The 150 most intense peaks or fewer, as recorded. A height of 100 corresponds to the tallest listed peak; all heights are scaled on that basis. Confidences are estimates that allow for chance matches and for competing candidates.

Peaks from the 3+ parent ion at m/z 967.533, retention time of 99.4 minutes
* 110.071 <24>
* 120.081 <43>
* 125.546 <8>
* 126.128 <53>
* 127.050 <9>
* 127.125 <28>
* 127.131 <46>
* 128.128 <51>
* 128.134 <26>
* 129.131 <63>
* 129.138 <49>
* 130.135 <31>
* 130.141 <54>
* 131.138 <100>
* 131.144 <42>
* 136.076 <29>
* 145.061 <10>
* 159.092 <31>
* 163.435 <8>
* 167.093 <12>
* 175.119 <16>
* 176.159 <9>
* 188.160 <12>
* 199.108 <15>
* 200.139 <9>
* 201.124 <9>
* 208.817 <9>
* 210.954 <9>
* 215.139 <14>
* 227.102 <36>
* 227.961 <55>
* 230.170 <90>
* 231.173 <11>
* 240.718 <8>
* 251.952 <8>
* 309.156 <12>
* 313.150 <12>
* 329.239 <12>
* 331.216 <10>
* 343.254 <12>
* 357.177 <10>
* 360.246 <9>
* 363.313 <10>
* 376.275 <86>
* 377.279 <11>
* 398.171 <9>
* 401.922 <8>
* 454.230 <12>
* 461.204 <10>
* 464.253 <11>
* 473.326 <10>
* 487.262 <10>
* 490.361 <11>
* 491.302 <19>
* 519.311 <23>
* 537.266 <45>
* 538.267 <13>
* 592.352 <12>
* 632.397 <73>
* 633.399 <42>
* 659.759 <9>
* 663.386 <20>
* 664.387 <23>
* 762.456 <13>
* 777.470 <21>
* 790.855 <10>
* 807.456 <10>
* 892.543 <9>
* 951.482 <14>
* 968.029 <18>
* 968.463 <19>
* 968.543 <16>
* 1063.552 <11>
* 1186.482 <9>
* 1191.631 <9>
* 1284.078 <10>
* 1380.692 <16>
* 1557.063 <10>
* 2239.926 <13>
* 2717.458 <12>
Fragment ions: [(376.275, "y1 +K[TMT6plex]"), (491.302, "y2 +D"), (592.352, "y3 +T"), (663.386, "y4 +A"), (762.456, "y5 +V"), (1191.631, "y19 2+"), (519.311, "b3 +[TMT6plex]-AFA"), (632.397, "b4 +I"), (309.156, "internal PPN"), (357.177, "internal QEV"), (537.266, "internal PPNID"), (120.081, "imm. F"), (230.170, "cleaved tag"), (126.128, "tag reporter"), (127.125, "tag reporter"), (127.131, "tag reporter"), (128.128, "tag reporter"), (128.134, "tag reporter"), (129.131, "tag reporter"), (129.138, "tag reporter"), (130.135, "tag reporter"), (130.141, "tag reporter"), (131.138, "tag reporter"), (131.144, "tag reporter"), (231.173, "cleaved tag isotope"), (377.279, "y1 isotope"), (538.267, "internal PPNID isotope"), (633.399, "b4 isotope")]
Best hit: [TMT6plex]-AFAIPPNIDVLLC[Carbamidomethyl]EQEVVATDK[TMT6plex] 90%
Mods: a TMT 6/10/11-plex tag on the N-terminus, carbamidomethylation on C13 and a TMT 6/10/11-plex tag on K22 | Molecular formula: C125[13C]8H216N28[15N]2O39S | Calculated monoisotopic mass: 2899.5771 Da | Intensity explained: 60% | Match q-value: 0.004 | From protein: ATP-binding cassette sub-family F member 1 (Dmel\CG1703, Q9VYW4) | Residues: 401-422 | Organism: Drosophila melanogaster

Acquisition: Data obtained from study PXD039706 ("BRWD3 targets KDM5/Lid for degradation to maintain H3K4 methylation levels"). The sample analysed here came from Drosophila melanogaster. The sample: material: embryos; time: 18-24 h after egg laying; extract: anti-HA immunoprecipitation; mixed conditions: BRWD3-HA IP and Oregon-R control IP, 3 replicates each. For digestion, trypsin was used. How were the spectra acquired? On Orbitrap Fusion, using HCD.